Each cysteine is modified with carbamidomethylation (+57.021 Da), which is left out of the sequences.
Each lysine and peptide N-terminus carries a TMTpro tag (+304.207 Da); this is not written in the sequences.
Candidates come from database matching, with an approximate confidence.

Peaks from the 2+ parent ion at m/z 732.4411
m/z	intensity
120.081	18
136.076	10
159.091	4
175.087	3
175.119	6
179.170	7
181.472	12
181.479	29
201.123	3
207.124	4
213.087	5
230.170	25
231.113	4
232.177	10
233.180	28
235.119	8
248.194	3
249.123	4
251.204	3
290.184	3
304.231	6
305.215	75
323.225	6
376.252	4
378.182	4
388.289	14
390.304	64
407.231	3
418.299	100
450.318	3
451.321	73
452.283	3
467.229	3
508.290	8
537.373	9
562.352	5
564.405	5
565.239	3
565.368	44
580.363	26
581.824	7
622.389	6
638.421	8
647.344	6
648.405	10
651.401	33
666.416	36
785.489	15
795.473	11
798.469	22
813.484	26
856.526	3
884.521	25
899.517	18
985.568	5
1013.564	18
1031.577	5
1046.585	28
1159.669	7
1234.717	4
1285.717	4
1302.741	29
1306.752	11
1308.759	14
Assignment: IFTFAEK
Conf.: 0.99
Alternative assignments: -
Modified residues: only the fixed ones | Molecular formula: C58[13C]14H112N10[15N]4O17 | Monoisotopic mass: 1462.8681 Da | Error: -0.3 ppm | Neutral mass: 1462.868 Da | Order taken from the database: none
Peak labels: 451.321 y_1 +K, 580.363 y_2 +E, 651.401 y_3 +A, 798.469 y_4 +F, 899.517 y_5 +T, 1046.585 y_6 +F, 418.299 b_1 +I, 565.368 b_2 +F, 666.416 b_3 +T, 813.484 b_4 +F, 884.521 b_5 +A, 1013.564 b_6 +E, 562.352 y_2-H2O, 648.405 b_3-H2O, 795.473 b_4-H2O, 390.304 a_1, 537.373 a_2, 638.421 a_3, 785.489 a_4, 856.526 a_5, 985.568 a_6, 231.113 internal FT-H2O, 249.123 internal FT, 467.229 internal FTFA, 120.081 imm(F), 305.215 cleaved tag

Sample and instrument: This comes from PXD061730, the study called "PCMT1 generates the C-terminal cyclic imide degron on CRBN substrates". Species in the dataset: Homo sapiens and Mus musculus. Sample details: run type: fraction series; material: hippocampus; tmt channels: wild type and Crbn knockout mice (4 each); fraction: 7. The proteins were cleaved with trypsin. The instrument was Orbitrap Eclipse, and the fragmentation method was HCD.